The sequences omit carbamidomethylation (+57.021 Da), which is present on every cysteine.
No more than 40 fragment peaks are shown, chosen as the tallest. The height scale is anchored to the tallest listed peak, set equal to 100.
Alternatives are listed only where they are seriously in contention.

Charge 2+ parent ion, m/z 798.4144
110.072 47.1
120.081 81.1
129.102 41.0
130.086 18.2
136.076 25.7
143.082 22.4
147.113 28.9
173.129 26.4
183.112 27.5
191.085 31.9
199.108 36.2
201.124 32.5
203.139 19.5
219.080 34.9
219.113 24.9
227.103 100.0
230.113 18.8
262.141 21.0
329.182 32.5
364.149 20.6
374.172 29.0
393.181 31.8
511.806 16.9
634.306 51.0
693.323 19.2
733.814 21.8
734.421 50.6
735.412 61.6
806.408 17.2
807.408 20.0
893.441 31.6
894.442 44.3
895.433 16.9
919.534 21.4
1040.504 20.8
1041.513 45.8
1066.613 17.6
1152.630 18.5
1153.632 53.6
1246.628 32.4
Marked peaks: no ion series assigned
Call: no confident match
Neutral mass: 1594.814 Da

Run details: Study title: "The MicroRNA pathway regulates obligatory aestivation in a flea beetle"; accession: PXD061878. The origin of the sample is Psylliodes chrysocephalus. Recorded for this sample: material: whole body, adult females (pool of 4). The digest was prepared with trypsin. Acquisition: HCD on Q Exactive.